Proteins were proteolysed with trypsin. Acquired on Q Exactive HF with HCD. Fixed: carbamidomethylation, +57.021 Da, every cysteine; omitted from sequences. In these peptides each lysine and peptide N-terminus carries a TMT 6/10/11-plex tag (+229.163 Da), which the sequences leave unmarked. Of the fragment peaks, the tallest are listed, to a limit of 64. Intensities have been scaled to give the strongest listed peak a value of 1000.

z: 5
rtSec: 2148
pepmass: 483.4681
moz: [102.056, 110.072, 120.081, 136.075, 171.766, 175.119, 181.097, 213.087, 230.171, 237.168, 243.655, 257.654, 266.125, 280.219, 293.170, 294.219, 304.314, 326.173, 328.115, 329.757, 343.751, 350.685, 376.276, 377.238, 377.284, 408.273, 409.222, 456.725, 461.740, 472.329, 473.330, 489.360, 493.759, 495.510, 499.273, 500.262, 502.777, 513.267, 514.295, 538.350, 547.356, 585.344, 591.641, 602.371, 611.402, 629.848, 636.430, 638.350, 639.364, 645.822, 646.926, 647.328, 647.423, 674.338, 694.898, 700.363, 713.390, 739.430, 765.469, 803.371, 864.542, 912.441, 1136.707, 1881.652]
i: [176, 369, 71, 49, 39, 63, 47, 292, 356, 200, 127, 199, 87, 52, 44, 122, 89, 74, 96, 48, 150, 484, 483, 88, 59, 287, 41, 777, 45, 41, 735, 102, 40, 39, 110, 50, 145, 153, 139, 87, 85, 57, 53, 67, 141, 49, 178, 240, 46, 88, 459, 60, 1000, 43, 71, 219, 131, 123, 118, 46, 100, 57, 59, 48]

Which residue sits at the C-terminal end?
Lysine (K).

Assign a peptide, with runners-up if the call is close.
  FHADPDIIGTIHQHEPK (prob. 99%)

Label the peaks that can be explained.
y1 (376.276) | y2 (473.330) | y2^2 (237.168) | y3 (602.371) | y4 (739.430) | y6^2 (502.777) | y9^2 (638.350) | y10^2 (694.898) | b1 (377.238) | b2 (514.295) | b2^2 (257.654) | b3 (585.344) | b3^2 (293.170) | b4 (700.363) | b4^2 (350.685) | b6 (912.441) | b6^2 (456.725) | b7^2 (513.267) | y9-NH3^2 (629.848) | internal DP (213.087) | internal HQ (266.125) | internal PDI (326.173) | internal DPD (328.115) | internal GTIH (409.222) | imm. E (102.056) | imm. H (110.072) | imm. F (120.081) | tag ion (230.171)

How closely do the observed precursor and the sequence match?
theoretical_mz=483.4664; error=+3.5 ppm.

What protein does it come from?
Sterol regulatory element-binding protein cleavage-activating protein (Scap, A2RRU4), residues 185 to 201 (shared; other genes: 1).